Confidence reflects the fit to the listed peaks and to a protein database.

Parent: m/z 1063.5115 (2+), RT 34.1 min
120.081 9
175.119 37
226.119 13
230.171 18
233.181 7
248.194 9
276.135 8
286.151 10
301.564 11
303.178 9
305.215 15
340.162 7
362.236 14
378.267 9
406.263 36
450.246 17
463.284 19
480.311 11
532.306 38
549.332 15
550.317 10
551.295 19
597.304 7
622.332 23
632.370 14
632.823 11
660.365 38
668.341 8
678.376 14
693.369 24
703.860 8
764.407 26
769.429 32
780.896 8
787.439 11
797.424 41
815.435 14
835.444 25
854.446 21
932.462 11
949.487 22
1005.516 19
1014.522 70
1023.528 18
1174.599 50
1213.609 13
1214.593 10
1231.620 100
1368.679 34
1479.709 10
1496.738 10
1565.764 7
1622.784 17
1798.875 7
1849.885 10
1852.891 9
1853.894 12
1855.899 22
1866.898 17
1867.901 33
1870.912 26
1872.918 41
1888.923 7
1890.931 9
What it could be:
* (+304.21)-TGS(+79.97)QHGPQNAAAATFQR (confidence 0.99)
Theoretical neutral mass: 2125.0027 Da
Share of listed intensity explained: 66%
Protein: Catenin delta-2 (Ctnnd2, O35927)
Precursor neutral mass: 2125.008 Da
Order not shown by the fragments: P7-Q8
Annotated peaks: 120.081 -> immonium F | 175.119 -> y1 | 226.119 -> PQ internal | 276.135 -> FQ internal | 286.151 -> y2-NH3 | 303.178 -> y2 | 305.215 -> tag ion | 340.162 -> PQN internal | 378.267 -> a1 | 406.263 -> b1 | 450.246 -> y3 | 463.284 -> b2 | 532.306 -> b3-H3PO4 | 551.295 -> y4 | 597.304 -> b9-H3PO4^2 | 622.332 -> y5 | 632.823 -> b10-H3PO4^2 | 660.365 -> b4-H3PO4 | 668.341 -> b11-H3PO4^2 | 693.369 -> y6 | 703.860 -> b12-H3PO4^2 | 764.407 -> y7 | 797.424 -> b5-H3PO4 | 835.444 -> y8 | 854.446 -> b6-H3PO4 | 932.462 -> y9-NH3 | 949.487 -> y9 | 1014.522 -> p-H3PO4^2 | 1174.599 -> y11 | 1213.609 -> y12-H2O | 1214.593 -> y12-NH3 | 1231.620 -> y12 | 1368.679 -> y13 | 1479.709 -> y14-NH3 | 1496.738 -> y14 | 1565.764 -> y15-H3PO4 | 1622.784 -> y16-H3PO4

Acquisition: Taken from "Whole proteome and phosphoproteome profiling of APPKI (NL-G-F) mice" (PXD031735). Organism(s): Mus musculus. The sample: material: brain. Proteins were subjected to digestion with trypsin. Peptides were fragmented with HCD and the spectra were recorded on Q Exactive HF.